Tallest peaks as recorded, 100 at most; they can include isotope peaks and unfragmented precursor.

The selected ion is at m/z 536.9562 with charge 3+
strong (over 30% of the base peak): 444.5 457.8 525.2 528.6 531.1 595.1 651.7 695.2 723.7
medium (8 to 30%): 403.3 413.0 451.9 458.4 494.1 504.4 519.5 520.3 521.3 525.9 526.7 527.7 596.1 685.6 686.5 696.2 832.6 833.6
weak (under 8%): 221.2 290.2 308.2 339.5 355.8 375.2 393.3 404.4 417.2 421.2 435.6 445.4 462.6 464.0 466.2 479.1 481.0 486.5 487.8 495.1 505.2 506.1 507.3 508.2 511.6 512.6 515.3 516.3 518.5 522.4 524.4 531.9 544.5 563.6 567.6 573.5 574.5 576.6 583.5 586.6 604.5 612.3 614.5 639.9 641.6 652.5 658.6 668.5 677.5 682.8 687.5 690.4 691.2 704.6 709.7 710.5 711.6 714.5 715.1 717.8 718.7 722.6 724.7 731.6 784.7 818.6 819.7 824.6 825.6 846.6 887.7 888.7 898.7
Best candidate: YGSLTTVPIHHLDR
ID confidence: high, 99%
PTMs: none; Formula: C72H113N21O21; From protein: alpha,alpha-trehalose-phosphate synthase (UDP-forming) (TPS2, D8T2E5); Precursor neutral mass: 1607.847 Da; Residues the ladder does not order: P8-H11, L12-R14
Fragment ions: 595.1 [y10 2+], 457.8 [b9-H2O 2+ or y12-H2O 3+], 695.2 [y12 2+], 531.1 [precursor-H2O 3+], 444.5 [y7 2+], 651.7 [y11 2+], 723.7 [y13 2+], 494.1 [y8 2+], 403.3 [y3], 308.2 [b3], 421.2 [b4], 221.2 [b2]

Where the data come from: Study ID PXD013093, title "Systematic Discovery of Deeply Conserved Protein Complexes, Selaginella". Taxon: Selaginella moellendorffii. Conditions of this sample: run type: fraction series; material: green tissue; extract: native protein extract, size exclusion chromatography; fraction: SEC fraction 06. Proteins were cut into peptides with trypsin. The measurements were made on Orbitrap Fusion Lumos. Fragment masses are of low resolution, good to about 0.5 m/z.